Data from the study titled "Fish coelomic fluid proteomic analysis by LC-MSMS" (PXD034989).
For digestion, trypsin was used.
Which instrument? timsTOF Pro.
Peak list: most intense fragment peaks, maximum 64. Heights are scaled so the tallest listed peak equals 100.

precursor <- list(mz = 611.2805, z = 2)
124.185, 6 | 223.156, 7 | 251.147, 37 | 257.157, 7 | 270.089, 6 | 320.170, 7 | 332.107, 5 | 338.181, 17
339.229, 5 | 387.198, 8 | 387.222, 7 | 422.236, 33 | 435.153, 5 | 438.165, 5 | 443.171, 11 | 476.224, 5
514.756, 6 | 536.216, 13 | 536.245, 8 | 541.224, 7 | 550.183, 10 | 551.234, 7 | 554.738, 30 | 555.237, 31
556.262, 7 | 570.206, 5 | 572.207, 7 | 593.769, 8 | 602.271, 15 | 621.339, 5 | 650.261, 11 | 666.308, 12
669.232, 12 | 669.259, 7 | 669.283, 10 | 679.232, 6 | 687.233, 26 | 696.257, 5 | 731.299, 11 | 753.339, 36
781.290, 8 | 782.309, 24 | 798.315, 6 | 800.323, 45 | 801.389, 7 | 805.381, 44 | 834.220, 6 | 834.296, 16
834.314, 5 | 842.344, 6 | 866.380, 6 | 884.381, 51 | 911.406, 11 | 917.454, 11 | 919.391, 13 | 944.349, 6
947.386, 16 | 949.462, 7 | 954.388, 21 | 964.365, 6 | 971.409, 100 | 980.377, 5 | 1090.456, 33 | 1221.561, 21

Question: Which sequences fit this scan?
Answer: LHSMSEDFQK
P(correct): 99%

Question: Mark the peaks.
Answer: 422.236 y(3), 666.308 y(5), 753.339 y(6), 884.381 y(7), 971.409 y(8), 554.738 y(9)++, 251.147 b(2), 338.181 b(3), 800.323 b(7), 947.386 b(8), 257.157 y(2)-H2O, 954.388 y(8)-NH3, 1090.456 y(9)-H2O, 320.170 b(3)-H2O, 782.309 b(7)-H2O, 223.156 a(2), 919.391 a(8), 602.271 precursor-H2O++, 1221.561 precursor, 332.107 int(SED), 435.153 int(SMSE), 443.171 int(HSMS), 555.237 y(9)++ isotope

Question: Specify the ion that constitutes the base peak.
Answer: The ion at m/z 971.409 is y(8), corresponding to the last 8 residues (SMSEDFQK), charge 1+.